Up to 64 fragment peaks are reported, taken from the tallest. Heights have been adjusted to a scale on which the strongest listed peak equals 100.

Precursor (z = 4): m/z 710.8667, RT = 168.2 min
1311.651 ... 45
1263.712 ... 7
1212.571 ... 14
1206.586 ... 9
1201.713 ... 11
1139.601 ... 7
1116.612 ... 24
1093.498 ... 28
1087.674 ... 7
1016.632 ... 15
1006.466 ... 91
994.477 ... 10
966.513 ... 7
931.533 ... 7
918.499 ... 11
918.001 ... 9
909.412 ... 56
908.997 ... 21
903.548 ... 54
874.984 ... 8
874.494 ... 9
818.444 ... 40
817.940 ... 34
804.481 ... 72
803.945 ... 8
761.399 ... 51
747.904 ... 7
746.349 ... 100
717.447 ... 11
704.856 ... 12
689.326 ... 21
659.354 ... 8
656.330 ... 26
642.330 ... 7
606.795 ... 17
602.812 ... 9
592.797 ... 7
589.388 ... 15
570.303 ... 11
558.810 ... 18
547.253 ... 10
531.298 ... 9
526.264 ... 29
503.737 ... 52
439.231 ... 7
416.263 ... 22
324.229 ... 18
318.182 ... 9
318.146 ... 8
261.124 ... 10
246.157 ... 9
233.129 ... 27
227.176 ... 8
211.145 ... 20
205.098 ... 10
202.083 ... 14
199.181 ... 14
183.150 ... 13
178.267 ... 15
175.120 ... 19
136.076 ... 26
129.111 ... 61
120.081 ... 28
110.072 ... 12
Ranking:
1. FGIADVTAHYHVPLLLSPYGYSTYR: 50%
2. FGIADVTAHYHVPLLISPYGYSTYR: 50%
Explained peaks for the leading candidate: 175.12 [y1]; 439.23 [y3]; 526.26 [y4]; 689.33 [y5]; 746.35 [y6]; 909.41 [y7]; 1006.47 [y8]; 503.74 [y8^2]; 1093.50 [y9]; 547.25 [y9^2]; 1206.59 [y10]; 205.10 [b2]; 318.18 [b3]; 606.80 [b11^2]; 1311.65 [b12]; 656.33 [b12^2]; 704.86 [b13^2]; 761.40 [b14^2]; 817.94 [b15^2]; 918.00 [b17^2]; 909.00 [b17-H2O^2]; 183.15 [int PL-CO]; 199.18 [int LL-CO]; 211.15 [int PL]; 227.18 [int LL]; 233.13 [int PY-CO]; 261.12 [int PY]; 318.15 [int PYG]; 324.23 [int PLL]; 110.07 [imm H]; 120.08 [imm F]; 136.08 [imm Y]; 818.44 [b15^2 iso1]; 918.50 [b17^2 iso1]

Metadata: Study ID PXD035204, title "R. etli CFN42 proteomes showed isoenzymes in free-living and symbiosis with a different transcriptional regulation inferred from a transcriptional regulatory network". The biological source of the sample is Rhizobium etli CFN 42. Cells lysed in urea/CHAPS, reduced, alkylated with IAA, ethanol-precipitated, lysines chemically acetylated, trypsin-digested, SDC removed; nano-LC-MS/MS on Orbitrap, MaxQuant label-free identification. Experimental condition: strain: CFN42; material: free-living cells; setting: free-living culture; time: 6 h growth; medium: minimal medium with ammonium chloride and succinate. Proteins were proteolysed with trypsin. Acquisition: HCD on LTQ.